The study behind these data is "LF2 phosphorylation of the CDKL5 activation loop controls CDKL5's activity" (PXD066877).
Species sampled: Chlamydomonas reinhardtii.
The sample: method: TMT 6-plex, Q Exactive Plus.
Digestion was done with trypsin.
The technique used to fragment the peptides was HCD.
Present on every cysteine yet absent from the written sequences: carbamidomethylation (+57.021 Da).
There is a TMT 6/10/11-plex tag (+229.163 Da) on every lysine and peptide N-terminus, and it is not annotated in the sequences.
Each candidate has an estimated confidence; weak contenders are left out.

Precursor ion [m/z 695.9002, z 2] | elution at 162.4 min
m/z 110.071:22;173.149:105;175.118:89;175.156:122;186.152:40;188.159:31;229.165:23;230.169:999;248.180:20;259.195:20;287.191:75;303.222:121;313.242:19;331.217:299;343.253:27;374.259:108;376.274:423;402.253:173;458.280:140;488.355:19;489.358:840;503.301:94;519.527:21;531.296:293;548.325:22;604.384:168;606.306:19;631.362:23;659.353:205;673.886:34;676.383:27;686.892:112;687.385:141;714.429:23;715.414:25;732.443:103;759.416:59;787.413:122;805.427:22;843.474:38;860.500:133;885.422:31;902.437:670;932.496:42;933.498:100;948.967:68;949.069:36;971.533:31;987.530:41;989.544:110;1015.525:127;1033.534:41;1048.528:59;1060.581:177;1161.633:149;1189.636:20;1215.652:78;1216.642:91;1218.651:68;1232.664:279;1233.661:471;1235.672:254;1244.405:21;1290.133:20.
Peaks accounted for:
376.274  y1 +K
489.358  y2 +L
604.384  y3 +D
732.443  y4 +Q
860.500  y5 +Q
989.544  y6 +E
1060.581  y7 +A
331.217  b1 +T
402.253  b2 +A
531.296  b3 +E
659.353  b4 +Q
787.413  b5 +Q
902.437  b6 +D
1015.525  b7 +L
714.429  y4-H2O
715.414  y4-NH3
843.474  y5-NH3
971.533  y6-H2O
303.222  a1
374.259  a2
503.301  a3
631.362  a4
759.416  a5
987.530  a7
686.892  prec-H2O++
687.385  prec-NH3++
230.169  tag ion
ID: TAEQQDLK (confidence 99%)
Molecular formula: C54[13C]8H105N13[15N]2O20
Calculated mass: 1389.7869 Da
Precursor error: -0.8 ppm
Explained intensity: 67%
Bonds covered: 7 of 7
Measured neutral mass: 1389.786 Da
Stretches of unproven order: none